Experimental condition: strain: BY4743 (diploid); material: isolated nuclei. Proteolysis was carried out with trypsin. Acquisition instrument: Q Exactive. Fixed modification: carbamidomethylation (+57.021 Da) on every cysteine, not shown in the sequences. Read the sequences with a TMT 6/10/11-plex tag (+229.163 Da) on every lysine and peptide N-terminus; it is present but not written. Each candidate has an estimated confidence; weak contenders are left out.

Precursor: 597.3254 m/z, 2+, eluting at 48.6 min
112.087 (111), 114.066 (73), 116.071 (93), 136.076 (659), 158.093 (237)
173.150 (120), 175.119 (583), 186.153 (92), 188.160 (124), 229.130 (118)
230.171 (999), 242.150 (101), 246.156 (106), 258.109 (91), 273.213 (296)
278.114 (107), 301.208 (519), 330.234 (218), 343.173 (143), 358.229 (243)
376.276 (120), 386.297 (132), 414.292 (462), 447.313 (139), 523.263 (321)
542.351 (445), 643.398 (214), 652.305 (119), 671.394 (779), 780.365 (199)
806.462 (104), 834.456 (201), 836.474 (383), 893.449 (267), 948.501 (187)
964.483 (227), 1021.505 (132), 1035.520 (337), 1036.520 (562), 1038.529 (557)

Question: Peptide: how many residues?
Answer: 8 residues in total.

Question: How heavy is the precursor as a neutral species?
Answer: M = (m/z − 1.00728) × 2 = 1192.636 Da.

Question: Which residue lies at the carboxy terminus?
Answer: R = arginine.

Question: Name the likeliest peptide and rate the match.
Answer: AIQEYNAR [very strong, 99%]

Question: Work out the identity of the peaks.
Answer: 175.119 [y1], 246.156 [y2], 523.263 [y4], 652.305 [y5], 780.365 [y6], 893.449 [y7], 301.208 [b1], 414.292 [b2], 542.351 [b3], 671.394 [b4], 834.456 [b5], 948.501 [b6], 158.093 [y1-NH3], 229.130 [y2-NH3], 343.173 [y3-NH3], 273.213 [a1], 386.297 [a2], 643.398 [a4], 806.462 [a5], 242.150 [int(IQ)], 258.109 [int(QE)], 278.114 [int(YN)], 112.087 [imm. R-NH3], 136.076 [imm. Y], 230.171 [intact tag]